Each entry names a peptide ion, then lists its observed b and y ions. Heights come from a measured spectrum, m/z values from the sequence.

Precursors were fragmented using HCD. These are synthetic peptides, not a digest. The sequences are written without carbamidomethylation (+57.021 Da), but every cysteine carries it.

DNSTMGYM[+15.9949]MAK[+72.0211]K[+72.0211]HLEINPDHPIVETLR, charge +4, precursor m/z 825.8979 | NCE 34
175.119	16	y1
230.077	32	b2
317.109	6	b3
389.251	10	y3
414.253	13	y7++
482.782	16	y8++
518.293	8	y4
588.822	15	y10++
594.988	4	y15+++
617.362	9	y5
645.844	6	y11++
728.399	4	y17+++
730.446	8	y6
752.078	10	y18+++
766.907	4	y13++
795.758	6	y19+++
823.449	15	y14++
827.499	100	y7
844.770	8	y20+++
891.979	18	y15++
899.124	4	y21+++
918.131	6	y22+++
961.812	4	y23+++
964.557	27	y8
992.037	9	y16++
1079.584	9	y9
1092.095	9	y17++
1127.613	10	y18++
1176.637	22	y10
1193.133	5	y19++
1290.680	13	y11
1403.764	7	y12
1532.807	5	y13

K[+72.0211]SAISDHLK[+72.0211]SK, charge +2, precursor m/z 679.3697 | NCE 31
147.113	33	y1
234.145	33	y2
288.155	73	b2
359.193	100	b3
400.219	5	y6++
434.261	30	y3
443.735	8	y7++
472.277	12	b4
500.277	10	y8++
535.796	6	y9++
547.345	22	y4
579.312	8	y10++
684.404	33	y5
799.431	10	y6
811.394	8	b7
886.463	94	y7
924.479	13	b8
999.547	43	y8
1070.584	74	y9
1124.595	20	b9
1157.616	25	y10
1211.627	4	b10

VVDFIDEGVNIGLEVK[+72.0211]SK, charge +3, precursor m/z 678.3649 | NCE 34
147.113	11	y1
199.144	16	b2
234.145	16	y2
314.171	19	b3
434.261	31	y3
461.239	9	b4
533.329	29	y4
574.324	6	b5
662.372	35	y5
775.456	28	y6
832.477	100	y7
875.415	20	b8
945.562	15	y8
974.483	7	b9
1059.604	17	y9
1088.526	6	b10
1215.694	5	y11

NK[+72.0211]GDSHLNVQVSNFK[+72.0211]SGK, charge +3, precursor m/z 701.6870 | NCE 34
147.113	100	y1
204.134	26	y2
291.166	61	y3
315.166	76	b2
469.720	30	b8++
491.282	40	y4
752.394	42	y6
839.426	87	y7
938.494	39	y8
1037.501	33	b9
1066.553	45	y9
1279.664	51	y11

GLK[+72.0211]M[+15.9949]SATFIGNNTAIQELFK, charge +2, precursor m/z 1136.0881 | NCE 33
147.113	78	y1
171.113	50	b2
294.181	99	y2
371.229	48	b3
407.265	63	y3
536.308	58	y4
605.296	43	b5
664.366	100	y5
777.451	67	y6
848.488	64	y7
949.535	57	y8
989.501	30	b18++